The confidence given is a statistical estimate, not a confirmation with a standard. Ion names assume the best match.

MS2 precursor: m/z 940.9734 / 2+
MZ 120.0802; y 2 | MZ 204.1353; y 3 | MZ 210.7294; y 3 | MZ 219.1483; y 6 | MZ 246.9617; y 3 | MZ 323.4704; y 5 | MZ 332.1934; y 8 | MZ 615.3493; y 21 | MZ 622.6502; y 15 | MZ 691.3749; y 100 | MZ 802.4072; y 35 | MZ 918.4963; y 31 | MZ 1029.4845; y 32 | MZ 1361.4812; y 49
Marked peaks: 204.1353 = y2 +GK, 332.1934 = y3 +Q, 691.3749 = y6 +PYV, 918.4963 = y8 +VQ, 802.4072 = y7-17, 219.1483 = a2, 120.0802 = Imm-F
Potential peptides:
* VFGGGSEETVVQPYVQGK, probability 60%
Precursor neutral mass: 1879.932 Da

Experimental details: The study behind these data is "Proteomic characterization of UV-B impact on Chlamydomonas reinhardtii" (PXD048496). organism=Chlamydomonas reinhardtii. Recorded for this sample: material: cells, membrane-enriched pellet; treatment: UV-B; time: 16 h; medium: High Salt Medium. For digestion, trypsin was used. The peptides were measured on Q Exactive HF.